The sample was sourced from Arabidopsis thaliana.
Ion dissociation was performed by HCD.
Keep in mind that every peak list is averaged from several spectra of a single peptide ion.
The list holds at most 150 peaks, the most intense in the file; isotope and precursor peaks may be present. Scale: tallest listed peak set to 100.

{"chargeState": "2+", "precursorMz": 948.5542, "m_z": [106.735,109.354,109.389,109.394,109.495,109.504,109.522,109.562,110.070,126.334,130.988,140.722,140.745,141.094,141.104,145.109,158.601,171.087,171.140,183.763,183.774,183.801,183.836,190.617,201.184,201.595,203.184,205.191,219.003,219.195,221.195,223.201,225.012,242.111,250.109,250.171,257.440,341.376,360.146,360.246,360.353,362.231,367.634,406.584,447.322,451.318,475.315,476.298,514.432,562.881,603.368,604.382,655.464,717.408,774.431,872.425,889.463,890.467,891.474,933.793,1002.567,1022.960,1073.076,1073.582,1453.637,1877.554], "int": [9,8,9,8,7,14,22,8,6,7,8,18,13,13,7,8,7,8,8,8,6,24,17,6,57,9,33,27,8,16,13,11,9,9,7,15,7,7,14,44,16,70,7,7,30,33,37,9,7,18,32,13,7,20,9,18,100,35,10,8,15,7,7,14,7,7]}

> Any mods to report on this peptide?
Yes. On the peptide: an iTRAQ 8-plex tag on the N-terminus and an iTRAQ 8-plex tag on K13.

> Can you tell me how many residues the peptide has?
The peptide has 13 residues.

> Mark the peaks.
451.318 y1; 362.231 b1; 475.315 b2; 603.368 b3; 717.408 b4; 774.431 b5; 889.463 b6; 1002.567 b7; 1073.582 b8; 872.425 b6-NH3; 447.322 a2; 604.382 b3 isotope; 890.467 b6 isotope; 891.474 b6 2nd isotope

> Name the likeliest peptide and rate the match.
(itraq8)-GLQNGDIATSAIK(itraq8)
How sure: 0.99
Close rivals: none

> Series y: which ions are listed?
y1.

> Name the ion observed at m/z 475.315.
That's b2 at m/z 475.315, in other words the first 2 residues (GL), charge 1+.

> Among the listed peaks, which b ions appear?
b1, b2, b3, b4, b5, b6, b7 and b8.

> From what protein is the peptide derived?
Ferredoxin-dependent glutamate synthase 1, chloroplastic/mitochondrial (GLU1, Q9ZNZ7), residues 1031 to 1043.